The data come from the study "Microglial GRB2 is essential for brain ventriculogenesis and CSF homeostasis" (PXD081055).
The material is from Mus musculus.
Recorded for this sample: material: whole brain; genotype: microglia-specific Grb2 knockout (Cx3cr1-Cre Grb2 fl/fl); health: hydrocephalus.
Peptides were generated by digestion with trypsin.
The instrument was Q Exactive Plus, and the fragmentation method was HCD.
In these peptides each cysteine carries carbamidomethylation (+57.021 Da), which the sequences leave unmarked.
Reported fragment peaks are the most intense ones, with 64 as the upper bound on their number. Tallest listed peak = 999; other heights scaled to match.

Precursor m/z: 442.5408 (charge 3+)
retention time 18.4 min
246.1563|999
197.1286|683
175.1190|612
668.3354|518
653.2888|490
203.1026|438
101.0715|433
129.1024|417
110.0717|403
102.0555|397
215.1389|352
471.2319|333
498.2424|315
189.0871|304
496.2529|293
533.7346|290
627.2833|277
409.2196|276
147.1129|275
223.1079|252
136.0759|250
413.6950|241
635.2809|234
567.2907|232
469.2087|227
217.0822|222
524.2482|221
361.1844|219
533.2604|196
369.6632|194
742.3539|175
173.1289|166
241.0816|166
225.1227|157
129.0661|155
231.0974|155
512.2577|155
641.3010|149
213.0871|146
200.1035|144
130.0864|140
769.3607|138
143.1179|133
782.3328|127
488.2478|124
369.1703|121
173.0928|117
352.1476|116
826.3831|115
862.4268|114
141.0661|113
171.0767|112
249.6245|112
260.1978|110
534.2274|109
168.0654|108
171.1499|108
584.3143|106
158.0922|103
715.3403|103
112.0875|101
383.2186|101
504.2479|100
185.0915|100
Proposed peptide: ELQEAQEHDAR (very high)
Modifications: none
Chemical formula: C53H84N18O22
Calculated mass: 1324.6008 Da
Precursor mass error: -0.1 ppm
Share of listed intensity explained: 38%
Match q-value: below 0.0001
Protein: Tyrosine-protein phosphatase non-receptor type 23 (Ptpn23, Q6PB44)
Position in protein: 1253-1263
Stretches of unproven order: E1-E4, A5-Q6
Ions assigned:
- imm. Q, 101.0715
- a1, 102.0555
- imm. H, 110.0717
- imm. R-NH3, 112.0875
- y1-NH3, 158.0922
- y1, 175.1190
- a2, 215.1389
- b2-H2O, 225.1227
- y2, 246.1563
- y4++, 249.6245
- y3, 361.1844
- y6-H2O++, 369.1703
- y6-NH3++, 369.6632
- y7++, 413.6950
- y8-H2O++, 469.2087
- y4, 498.2424
- y9-NH3++, 533.7346
- y5, 627.2833
- y7, 826.3831
Likely interfering peptide: RDQALTEEHAR (3+, m/z 442.56): y3 383.2186, b4 471.2319, y4 512.2577, b5 584.3143, y5 641.3010, y6 742.3539